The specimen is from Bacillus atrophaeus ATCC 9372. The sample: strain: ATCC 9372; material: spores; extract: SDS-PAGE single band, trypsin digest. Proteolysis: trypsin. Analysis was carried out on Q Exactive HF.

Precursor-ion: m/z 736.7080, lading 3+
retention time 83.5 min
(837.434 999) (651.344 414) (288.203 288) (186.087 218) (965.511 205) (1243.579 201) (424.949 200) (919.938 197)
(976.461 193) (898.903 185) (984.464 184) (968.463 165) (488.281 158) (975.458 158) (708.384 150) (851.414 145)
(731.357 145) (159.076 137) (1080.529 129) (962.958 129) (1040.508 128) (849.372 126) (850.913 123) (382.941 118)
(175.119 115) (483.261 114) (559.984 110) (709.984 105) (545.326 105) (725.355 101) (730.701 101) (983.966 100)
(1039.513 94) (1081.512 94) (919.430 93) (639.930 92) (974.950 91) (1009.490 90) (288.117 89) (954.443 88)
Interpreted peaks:
m/z 175.12: y1
m/z 288.20: y2
m/z 483.26: y7++
m/z 488.28: y4
m/z 651.34: y5
m/z 730.70: precursor-H2O+++
m/z 837.43: y6
m/z 850.91: y14++
m/z 851.41: y14++ M+1
m/z 919.43: y15++
m/z 919.94: y15++ M+1
m/z 965.51: y7
m/z 974.95: y16-H2O++
m/z 975.46: y16-NH3++
m/z 983.97: y16++
m/z 984.46: y16++ M+1
m/z 1009.49: b9
m/z 1039.51: y17-NH3++
m/z 1080.53: b10
m/z 1243.58: b11
Suggested sequence: LKEHGLESDAYKWYAELR, 0.99
Error: +0.5 ppm
Intensity explained: 60%
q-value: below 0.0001
Source protein: Asparagine--tRNA ligase (asnC, A0ABN3Z9H5)
Protein's organism: Bacillus atrophaeus
Stretches of unproven order: L1-K2, G5-D9, A15-E16